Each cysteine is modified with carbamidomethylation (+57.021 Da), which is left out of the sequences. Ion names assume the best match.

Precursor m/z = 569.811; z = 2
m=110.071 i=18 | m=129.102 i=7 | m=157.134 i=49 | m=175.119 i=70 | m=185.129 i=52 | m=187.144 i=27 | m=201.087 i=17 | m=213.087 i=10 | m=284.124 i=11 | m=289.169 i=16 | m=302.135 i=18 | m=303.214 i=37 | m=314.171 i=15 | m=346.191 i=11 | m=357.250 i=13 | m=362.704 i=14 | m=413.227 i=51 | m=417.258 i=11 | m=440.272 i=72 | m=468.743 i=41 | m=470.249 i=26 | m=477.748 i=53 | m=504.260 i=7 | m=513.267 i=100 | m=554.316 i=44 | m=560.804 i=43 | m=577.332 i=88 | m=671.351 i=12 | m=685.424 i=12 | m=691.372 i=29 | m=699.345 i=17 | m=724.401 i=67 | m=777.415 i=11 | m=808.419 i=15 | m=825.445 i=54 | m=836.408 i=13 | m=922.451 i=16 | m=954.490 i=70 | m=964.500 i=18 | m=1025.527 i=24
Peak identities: y1 175.119, y2 303.214, y3 440.272, y4 577.332, y4(2+) 289.169, y5 724.401, y5(2+) 362.704, y6 825.445, y6(2+) 413.227, y7 954.490, y7(2+) 477.748, y8 1025.527, y8(2+) 513.267, b2 185.129, b3 314.171, b6 699.345, b7 836.408, b8 964.500, y6-17 808.419, y7-18(2+) 468.743, y8-18(2+) 504.260, a2 157.134, a6 671.351, prec-18(2+) 560.804, int(AE) 201.087, int(AET-18) 284.124, int(AET) 302.135, imm. H 110.071
Possible identities:
1) LAETFHHKR: firm
Formula: C51H79N17O13; Calculated monoisotopic mass: 1137.6043 Da; Explained intensity: 83%; Bond coverage: 8 of 8; Precursor neutral mass: 1137.607 Da

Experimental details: Source species: Homo sapiens. Fragmentation: HCD.